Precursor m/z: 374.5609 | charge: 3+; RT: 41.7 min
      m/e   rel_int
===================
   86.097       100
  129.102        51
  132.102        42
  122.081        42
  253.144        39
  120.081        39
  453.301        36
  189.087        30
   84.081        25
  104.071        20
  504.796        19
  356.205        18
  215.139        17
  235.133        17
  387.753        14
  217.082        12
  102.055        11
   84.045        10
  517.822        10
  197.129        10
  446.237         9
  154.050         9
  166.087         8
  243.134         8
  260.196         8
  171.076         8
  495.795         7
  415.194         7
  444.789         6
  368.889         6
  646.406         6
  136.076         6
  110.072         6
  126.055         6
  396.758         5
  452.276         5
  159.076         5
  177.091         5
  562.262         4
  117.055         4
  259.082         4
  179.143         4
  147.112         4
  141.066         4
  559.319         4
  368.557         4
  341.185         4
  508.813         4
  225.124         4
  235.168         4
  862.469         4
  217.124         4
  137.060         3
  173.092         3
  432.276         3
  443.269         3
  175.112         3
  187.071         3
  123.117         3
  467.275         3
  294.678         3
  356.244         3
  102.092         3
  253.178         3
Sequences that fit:
#1 SEFRKTIKL	99%
Mods: none
Elemental formula: C51H88N14O14
Calculated monoisotopic mass: 1120.6604 Da
Precursor error: +0.4 ppm
Explained intensity: 46%
Protein's organism: Homo sapiens
Measured neutral mass: 1120.661 Da
Residues whose order the peaks leave open: F3-I7
Explained peaks:
132.102,y1 +L
260.196,y2 +K
453.301,y7++
517.822,y8++ +E
217.082,b2 +SE
495.795,b8++
444.789,y7-NH3++
508.813,y8-H2O++
189.087,a2
368.557,parent-H2O+++
368.889,parent-NH3+++
432.276,internal FRK
84.045,imm E-H2O
84.081,imm K-NH3
86.097,imm L/I
102.055,imm E
120.081,imm F

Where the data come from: Organism(s): Homo sapiens. Conditions of this sample: strain: HMy2.C1R transfected with HLA-B*40:02; material: B lymphoblastoid cells; extract: HLA class I-bound peptides (W6/32 immunoaffinity, acid elution). Digestion: none; peptides measured without protease treatment. Instrument: Q Exactive, HCD.